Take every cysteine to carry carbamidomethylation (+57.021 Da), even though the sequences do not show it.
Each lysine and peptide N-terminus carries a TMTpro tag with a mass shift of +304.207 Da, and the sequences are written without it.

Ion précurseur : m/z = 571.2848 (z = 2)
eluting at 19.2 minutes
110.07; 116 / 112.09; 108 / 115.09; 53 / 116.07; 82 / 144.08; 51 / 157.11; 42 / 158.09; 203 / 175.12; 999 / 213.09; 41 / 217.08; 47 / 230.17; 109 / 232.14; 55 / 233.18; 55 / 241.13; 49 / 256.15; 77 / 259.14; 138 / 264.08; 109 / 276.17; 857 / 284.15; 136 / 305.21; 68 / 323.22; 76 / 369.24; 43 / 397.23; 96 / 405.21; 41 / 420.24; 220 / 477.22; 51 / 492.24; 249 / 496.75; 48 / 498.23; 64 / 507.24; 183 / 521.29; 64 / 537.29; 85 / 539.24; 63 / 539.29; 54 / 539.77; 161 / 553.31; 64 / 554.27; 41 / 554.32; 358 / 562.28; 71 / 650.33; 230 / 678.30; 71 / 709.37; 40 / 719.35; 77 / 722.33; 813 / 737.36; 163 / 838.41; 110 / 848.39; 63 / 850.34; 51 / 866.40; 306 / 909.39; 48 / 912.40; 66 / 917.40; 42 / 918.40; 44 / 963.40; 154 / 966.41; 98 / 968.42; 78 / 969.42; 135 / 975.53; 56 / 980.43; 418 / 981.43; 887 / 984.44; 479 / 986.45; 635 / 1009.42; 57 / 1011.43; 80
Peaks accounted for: y1 (175.12), y2 (276.17), y3 (405.21), y4 (492.24), y6 (722.33), b1 (420.24), b2 (521.29), b3 (650.33), b4 (737.36), b5 (866.40), y1-H2O (157.11), y1-NH3 (158.09), y2-NH3 (259.14), b4-H2O (719.35), b5-H2O (848.39), a4 (709.37), a5 (838.41), precursor-H2O 2+ (562.28), int. ES (217.08), immonium R-NH3 (112.09), intact tag (305.21)
Candidate: DTESETR [0.99]
Modifications: only the fixed ones; Error: -2.9 ppm; Explained intensity: 46%; Cleavages seen: 6 of 6; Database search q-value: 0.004; Source protein: Complement C3 (C3, P01024); Protein's organism: Homo sapiens; Neutral mass: 1140.555 Da; Order taken from the database: none

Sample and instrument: The sample is from Homo sapiens. The proteins underwent trypsin digestion. Acquisition: HCD on Orbitrap Exploris 480.